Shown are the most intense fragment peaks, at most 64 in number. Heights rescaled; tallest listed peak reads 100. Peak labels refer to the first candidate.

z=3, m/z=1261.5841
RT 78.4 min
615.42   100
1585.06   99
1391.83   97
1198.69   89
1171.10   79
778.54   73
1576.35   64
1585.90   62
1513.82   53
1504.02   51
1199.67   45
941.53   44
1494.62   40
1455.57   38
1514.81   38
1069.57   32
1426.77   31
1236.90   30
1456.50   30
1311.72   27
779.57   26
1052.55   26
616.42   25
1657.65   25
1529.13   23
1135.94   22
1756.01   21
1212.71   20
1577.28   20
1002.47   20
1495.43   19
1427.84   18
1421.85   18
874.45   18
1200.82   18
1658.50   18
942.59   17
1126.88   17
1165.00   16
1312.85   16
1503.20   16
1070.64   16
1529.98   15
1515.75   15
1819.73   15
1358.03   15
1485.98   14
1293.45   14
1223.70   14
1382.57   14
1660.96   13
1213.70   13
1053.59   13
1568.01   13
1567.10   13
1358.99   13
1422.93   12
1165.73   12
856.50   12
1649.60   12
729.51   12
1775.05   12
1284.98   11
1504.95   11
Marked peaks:
615.42 → y5
778.54 → y6
941.53 → y7
1069.57 → y8
1198.69 → y9
1311.72 → y10
1426.77 → y11
1513.82 → y12
1660.96 → y13
1775.05 → y14
1455.57 → y25++
1529.13 → y26++
1657.65 → y28++
874.45 → b8
1002.47 → b9
1212.71 → b11
1135.94 → b21++
1236.90 → b23++
1293.45 → b24++
1358.03 → b25++
1421.85 → b26++
1503.20 → b27++
1585.06 → b28++
1052.55 → y8-NH3
856.50 → b8-H2O
616.42 → y5 isotope
779.57 → y6 isotope
942.59 → y7 isotope
1053.59 → y8-NH3 isotope
1070.64 → y8 isotope
1199.67 → y9 isotope
1213.70 → b11 isotope
1312.85 → y10 isotope
1427.84 → y11 isotope
1514.81 → y12 isotope
Match: DGTPVEQFKPLGGFGSFEDNFSDIEQYYPELEK
Confidence in the match: confident
Also possible: none close
PTMs: none
Chemical formula: C173H244N38O58
Monoisotopic mass: 3781.7312 Da
Mass error: -0.2 ppm
Matched intensity: 59%
Cleavages seen: 15 of 32
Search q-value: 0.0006
From protein: TldD protein (SAMN02745229_01034, A0A1M5WJA1)
Location: 181-213
Protein's organism: Butyrivibrio fibrisolvens
Neutral mass: 3781.730 Da

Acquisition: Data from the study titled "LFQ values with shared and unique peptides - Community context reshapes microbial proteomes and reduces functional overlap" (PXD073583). Conditions of this sample: medium: YCFA medium. Digestion was done with trypsin. Peptides were fragmented with CID. Fragment m/z values are accurate only to about 0.5.